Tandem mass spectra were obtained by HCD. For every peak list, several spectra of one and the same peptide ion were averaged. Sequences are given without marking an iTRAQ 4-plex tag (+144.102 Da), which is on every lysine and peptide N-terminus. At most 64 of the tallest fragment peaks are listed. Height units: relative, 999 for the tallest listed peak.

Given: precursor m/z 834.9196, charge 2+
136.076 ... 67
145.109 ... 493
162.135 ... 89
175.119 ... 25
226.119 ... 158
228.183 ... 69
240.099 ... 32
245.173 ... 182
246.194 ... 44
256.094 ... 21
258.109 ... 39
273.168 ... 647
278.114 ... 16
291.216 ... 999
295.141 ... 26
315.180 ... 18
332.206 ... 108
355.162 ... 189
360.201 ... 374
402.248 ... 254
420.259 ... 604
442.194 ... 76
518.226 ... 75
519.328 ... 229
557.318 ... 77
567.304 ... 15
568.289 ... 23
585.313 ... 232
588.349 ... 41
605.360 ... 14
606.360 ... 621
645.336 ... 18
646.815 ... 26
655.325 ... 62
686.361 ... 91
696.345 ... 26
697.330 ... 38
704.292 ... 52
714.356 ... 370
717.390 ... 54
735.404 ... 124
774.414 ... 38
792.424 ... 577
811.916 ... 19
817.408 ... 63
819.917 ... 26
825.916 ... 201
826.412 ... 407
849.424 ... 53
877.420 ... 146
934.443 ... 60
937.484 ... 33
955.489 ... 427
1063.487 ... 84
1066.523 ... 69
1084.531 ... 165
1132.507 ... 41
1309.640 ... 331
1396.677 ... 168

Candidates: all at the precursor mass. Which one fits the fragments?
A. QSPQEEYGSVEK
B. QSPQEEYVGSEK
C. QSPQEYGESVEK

Select C (QSPQEYGESVEK). The b and y ions that match come to 15 for A, 12 for B and 18 for C.

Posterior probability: 99%
Interpreted peaks:
Y immonium	136.08
whole tag	145.11
PQ internal	226.12
QE-H2O internal	240.10
a1	245.17
QE internal	258.11
b1	273.17
y1	291.22
a2	332.21
PQE internal	355.16
b2	360.20
y2-H2O	402.25
y2	420.26
SPQE internal	442.19
PQEY internal	518.23
y3	519.33
a4	557.32
b4-H2O	567.30
b4-NH3	568.29
b4	585.31
y4-H2O	588.35
y4	606.36
y10-NH3 2+	646.82
y10 2+	655.33
a5	686.36
b5-H2O	696.35
b5-NH3	697.33
PQEYGE internal	704.29
b5	714.36
y5-H2O	717.39
y5	735.40
y6-H2O	774.41
y6	792.42
precursor-H2O 2+	825.92
precursor-NH3 2+	826.41
a6	849.42
b6	877.42
b7	934.44
y7-H2O	937.48
y7	955.49
b8	1063.49
y8-H2O	1066.52
y8	1084.53
b9-H2O	1132.51
y10	1309.64
y11	1396.68